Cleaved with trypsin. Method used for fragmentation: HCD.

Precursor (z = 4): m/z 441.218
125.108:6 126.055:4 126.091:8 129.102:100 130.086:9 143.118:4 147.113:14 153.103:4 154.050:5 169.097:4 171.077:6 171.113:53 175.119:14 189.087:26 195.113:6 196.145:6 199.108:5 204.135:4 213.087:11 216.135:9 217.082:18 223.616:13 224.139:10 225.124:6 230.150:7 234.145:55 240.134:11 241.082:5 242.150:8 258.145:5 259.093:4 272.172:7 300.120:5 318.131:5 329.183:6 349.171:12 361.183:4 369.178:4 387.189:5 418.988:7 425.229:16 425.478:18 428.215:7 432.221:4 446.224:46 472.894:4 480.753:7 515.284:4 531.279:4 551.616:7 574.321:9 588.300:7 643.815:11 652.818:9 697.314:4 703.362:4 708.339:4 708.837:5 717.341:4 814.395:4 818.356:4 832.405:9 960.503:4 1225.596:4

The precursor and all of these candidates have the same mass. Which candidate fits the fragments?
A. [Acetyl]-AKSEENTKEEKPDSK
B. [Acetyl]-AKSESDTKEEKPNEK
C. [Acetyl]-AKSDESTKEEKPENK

A fits best.

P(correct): 99%
Ions assigned: y(1)-18 = 129.10, y(1)-17 = 130.09, y(1) = 147.11, y(2)-18 = 216.14, y(4)^2+ = 223.62, b(2)-18 = 224.14, b(2)-17 = 225.12, y(2) = 234.15, b(2) = 242.15, internal-PDS = 300.12, b(3) = 329.18, y(3) = 349.17, internal-KEE-18 = 369.18, internal-KEE = 387.19, y(4)-18 = 428.22, y(4) = 446.22, y(8)^2+ = 480.75, internal-KEEK = 515.28, y(9)^2+ = 531.28, y(5) = 574.32, y(10)^2+ = 588.30, y(11)-18^2+ = 643.82, y(11)^2+ = 652.82, y(6) = 703.36, y(12)-18^2+ = 708.34, y(12)-18^2+ isotope = 708.84, y(12)^2+ = 717.34, y(7)-18 = 814.40, y(7) = 832.41, y(8) = 960.50